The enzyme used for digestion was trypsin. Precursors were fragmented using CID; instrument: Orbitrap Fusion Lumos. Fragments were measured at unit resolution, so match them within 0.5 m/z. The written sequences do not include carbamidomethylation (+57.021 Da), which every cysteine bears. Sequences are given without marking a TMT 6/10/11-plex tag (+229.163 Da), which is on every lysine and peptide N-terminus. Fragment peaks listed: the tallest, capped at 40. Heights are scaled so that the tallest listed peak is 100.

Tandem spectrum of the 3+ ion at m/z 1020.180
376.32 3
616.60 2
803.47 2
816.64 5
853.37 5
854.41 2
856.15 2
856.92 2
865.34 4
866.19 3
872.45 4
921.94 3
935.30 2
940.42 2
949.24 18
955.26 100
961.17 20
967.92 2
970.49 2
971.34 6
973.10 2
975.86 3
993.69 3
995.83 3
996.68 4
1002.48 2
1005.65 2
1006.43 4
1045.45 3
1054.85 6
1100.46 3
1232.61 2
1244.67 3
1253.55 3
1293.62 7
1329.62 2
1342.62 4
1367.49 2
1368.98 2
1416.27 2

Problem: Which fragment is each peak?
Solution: 376.32 -> y1 +K; 853.37 -> y5; 1232.61 -> y8 +LVS(ph); 1329.62 -> y9 +P; 803.47 -> b3 +KSE; 970.49 -> b4 +S(ph); 1002.48 -> y6-H2O; 872.45 -> b4-H3PO4; 816.64 -> b10-H3PO4++; 921.94 -> b12-H3PO4++; 961.17 -> b12-H2O++; 971.34 -> b13-H3PO4++; 1054.85 -> b14-H3PO4++; 1293.62 -> b18-H3PO4++; 854.41 -> y5 iso1

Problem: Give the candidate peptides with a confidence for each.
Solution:
#1 KSES(ph)PFRETEPLVS(ph)PHQDK, probability 0.90
#2 KS(ph)ESPFRETEPLVS(ph)PHQDK, probability 0.05

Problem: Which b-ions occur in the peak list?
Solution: b3 and b4.

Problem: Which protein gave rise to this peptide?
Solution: Histone-lysine N-methyltransferase SETD2 (SETD2, Q9BYW2), residues 741 to 759.

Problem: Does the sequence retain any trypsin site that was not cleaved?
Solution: The count is 2, after K1 and R7.

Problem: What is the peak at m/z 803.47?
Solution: m/z: 803.47 | Ion: b3 | Description: the first 3 residues (KSE), charge 1+